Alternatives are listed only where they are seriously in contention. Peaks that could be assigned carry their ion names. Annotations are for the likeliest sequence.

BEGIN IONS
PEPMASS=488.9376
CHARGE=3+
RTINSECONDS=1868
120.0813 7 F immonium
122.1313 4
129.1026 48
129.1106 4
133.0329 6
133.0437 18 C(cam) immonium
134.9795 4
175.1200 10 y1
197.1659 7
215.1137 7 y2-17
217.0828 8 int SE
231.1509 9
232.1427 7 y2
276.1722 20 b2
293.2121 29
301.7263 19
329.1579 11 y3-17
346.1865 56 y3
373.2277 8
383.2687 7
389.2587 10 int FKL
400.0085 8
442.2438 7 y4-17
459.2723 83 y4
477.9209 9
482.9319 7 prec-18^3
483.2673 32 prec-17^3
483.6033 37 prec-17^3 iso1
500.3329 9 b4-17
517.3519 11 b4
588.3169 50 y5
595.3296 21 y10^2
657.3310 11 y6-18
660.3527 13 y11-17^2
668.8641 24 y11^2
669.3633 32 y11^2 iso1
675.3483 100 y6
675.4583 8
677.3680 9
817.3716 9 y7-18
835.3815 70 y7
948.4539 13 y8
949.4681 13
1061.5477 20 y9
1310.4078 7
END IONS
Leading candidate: KFKLIC(+57.02)SELNGR
Probability correct: 99%
Modified residues: carbamidomethylation on C6 | Precursor mass error: -0.6 ppm | Bonds covered: 11 of 11 | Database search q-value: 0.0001 | Measured neutral mass: 1463.791 Da | Order not shown by the fragments: none

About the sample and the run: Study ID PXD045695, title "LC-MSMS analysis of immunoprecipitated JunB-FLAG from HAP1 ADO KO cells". Species sampled: Homo sapiens. Enzyme: trypsin. Instrument used: Orbitrap Eclipse. Fragmentation used: HCD.